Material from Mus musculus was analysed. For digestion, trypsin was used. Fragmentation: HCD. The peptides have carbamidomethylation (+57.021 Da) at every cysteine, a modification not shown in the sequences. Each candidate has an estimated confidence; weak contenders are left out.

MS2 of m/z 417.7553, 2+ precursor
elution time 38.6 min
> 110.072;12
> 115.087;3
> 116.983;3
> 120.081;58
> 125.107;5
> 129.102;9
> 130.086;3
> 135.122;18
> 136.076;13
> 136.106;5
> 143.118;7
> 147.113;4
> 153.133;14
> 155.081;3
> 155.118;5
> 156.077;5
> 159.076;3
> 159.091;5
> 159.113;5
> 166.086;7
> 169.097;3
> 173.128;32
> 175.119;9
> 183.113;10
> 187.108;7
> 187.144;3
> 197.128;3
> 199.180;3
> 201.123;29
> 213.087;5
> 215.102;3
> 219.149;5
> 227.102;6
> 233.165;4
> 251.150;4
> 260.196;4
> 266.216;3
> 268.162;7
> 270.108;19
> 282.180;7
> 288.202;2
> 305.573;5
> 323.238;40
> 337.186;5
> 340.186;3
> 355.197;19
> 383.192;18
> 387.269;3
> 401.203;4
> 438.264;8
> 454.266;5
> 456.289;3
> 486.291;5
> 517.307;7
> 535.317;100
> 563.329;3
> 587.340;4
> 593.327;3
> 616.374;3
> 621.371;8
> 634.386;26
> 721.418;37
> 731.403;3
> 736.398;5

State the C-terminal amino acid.
Lysine, written K.

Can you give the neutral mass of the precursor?
833.496 Da, which is the difference m/z − 1.00728 multiplied by 2.

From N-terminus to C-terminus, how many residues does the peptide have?
A total of 8 residues.

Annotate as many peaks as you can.
153.133 y1, 266.216 y2, 323.238 y3, 438.264 y4, 535.317 y5, 268.162 y5++, 634.386 y6, 721.418 y7, 201.123 b2, 135.122 y1-H2O, 136.106 y1-NH3, 517.307 y5-H2O, 616.374 y6-H2O, 183.113 b2-H2O, 282.180 b3-H2O, 173.128 a2, 159.113 internal SV-CO, 169.097 internal SV-H2O, 187.108 internal SV, 197.128 internal VP, 213.087 internal PD, 270.108 internal PDG, 383.192 internal PDGL

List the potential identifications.
LSVPDGLK[Label:13C(6)]
Confidence: 99%

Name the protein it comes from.
Band 3 anion transport protein (Slc4a1, P04919), residues 650 to 657.

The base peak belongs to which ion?
The ion observed at m/z 535.317 is y5. It represents the last 5 residues (PDGLK), charge 1+.

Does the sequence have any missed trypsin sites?
The peptide contains none.